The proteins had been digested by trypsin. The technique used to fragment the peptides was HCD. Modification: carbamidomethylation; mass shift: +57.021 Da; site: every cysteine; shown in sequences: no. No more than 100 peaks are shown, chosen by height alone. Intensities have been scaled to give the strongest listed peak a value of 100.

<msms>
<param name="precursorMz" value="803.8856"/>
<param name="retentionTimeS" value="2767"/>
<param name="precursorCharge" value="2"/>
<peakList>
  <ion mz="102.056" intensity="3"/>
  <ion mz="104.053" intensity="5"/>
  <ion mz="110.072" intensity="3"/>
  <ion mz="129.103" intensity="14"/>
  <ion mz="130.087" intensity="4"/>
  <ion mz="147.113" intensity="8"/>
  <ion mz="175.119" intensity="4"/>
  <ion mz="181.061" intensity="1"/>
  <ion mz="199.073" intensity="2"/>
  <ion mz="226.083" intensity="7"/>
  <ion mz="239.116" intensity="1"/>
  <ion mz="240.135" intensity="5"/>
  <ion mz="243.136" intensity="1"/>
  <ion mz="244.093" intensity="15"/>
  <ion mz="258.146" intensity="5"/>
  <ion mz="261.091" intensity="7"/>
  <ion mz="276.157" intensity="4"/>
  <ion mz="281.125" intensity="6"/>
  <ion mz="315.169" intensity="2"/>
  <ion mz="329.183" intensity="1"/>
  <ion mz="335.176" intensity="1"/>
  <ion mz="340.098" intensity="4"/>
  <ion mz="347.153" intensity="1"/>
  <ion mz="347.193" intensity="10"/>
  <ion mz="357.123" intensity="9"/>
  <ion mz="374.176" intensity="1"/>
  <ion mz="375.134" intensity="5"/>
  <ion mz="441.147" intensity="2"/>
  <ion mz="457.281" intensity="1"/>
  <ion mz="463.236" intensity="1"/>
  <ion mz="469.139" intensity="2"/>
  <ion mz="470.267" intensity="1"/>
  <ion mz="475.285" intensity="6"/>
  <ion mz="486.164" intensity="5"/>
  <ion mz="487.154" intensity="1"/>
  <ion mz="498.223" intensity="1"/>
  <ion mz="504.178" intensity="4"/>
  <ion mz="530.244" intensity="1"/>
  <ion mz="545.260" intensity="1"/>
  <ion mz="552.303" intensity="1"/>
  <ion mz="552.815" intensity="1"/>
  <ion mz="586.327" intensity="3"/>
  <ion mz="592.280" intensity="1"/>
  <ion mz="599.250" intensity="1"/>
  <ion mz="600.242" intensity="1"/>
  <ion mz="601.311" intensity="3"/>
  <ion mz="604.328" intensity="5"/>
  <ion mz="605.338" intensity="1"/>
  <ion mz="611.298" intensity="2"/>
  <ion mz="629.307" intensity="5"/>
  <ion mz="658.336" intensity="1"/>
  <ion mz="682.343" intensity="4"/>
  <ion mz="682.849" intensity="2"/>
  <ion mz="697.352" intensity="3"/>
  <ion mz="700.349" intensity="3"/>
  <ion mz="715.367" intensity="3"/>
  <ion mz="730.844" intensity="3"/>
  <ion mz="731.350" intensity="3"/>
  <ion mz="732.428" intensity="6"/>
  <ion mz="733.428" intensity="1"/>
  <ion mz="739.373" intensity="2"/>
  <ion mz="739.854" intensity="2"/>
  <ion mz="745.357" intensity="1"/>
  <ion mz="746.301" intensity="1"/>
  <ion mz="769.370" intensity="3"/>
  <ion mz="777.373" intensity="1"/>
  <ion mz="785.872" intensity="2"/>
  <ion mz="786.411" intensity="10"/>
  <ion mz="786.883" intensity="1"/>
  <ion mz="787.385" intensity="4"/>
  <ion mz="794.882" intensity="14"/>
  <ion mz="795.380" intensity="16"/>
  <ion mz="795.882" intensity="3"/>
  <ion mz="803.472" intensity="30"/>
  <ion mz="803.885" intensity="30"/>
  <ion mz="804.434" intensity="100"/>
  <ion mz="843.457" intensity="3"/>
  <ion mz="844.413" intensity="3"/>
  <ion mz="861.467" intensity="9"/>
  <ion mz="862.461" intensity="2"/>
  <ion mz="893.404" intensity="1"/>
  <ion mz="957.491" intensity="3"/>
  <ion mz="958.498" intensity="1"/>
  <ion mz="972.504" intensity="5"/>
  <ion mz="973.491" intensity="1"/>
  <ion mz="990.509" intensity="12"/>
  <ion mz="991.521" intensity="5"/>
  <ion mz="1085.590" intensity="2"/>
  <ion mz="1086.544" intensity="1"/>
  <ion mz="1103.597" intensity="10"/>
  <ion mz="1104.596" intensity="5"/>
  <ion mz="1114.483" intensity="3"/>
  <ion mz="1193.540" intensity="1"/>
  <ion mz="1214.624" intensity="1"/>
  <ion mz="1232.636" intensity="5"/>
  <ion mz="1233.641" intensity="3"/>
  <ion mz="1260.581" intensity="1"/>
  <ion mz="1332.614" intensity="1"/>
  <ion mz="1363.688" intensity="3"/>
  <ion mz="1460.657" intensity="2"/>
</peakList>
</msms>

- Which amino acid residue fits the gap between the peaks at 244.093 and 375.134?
  For a gap of 131.041, the match is methionine (M), with residue mass 131.040.

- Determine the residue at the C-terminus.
  The residue is lysine (K).

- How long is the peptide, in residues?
  13 residues.

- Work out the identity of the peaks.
  y1 at 147.11, y2 at 276.16, y3 at 347.19, y4 at 475.29, y5 at 604.33, y6 at 732.43, y7 at 861.47, y8 at 990.51, y9 at 1103.60, y9 2+ at 552.30, y10 at 1232.64, y11 at 1363.69, y11 2+ at 682.34, y12 2+ at 739.37, b2 at 244.09, b3 at 375.13, b4 at 504.18, b6 at 746.30, b10 at 1260.58, b12 at 1460.66, b12 2+ at 730.84, y1-H2O at 129.10, y1-NH3 at 130.09, y2-H2O at 258.15, y3-H2O at 329.18, y4-H2O at 457.28, y5-H2O at 586.33, y7-H2O at 843.46, y8-H2O at 972.50, y8-NH3 at 973.49, y9-H2O at 1085.59, y10-H2O at 1214.62, b2-H2O at 226.08, b3-H2O at 357.12, b4-H2O at 486.16, b4-NH3 at 487.15, b5-H2O at 599.25, b5-NH3 at 600.24, b9-H2O at 1114.48, a1 at 102.06, precursor-H2O 2+ at 794.88, precursor-NH3 2+ at 795.38, precursor 2+ at 803.89, int(EL) at 243.14, int(ME) at 261.09, int(MEL) at 374.18, Imm-M at 104.05, y11 2+ iso1 at 682.85, b12 2+ iso1 at 731.35, y6 iso1 at 733.43, precursor-NH3 2+ iso1 at 795.88, y8 iso1 at 991.52, y9 iso1 at 1104.60, y10 iso1 at 1233.64

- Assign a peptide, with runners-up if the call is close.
  ENMELEEKEKAEK
Confidence: confident, 99%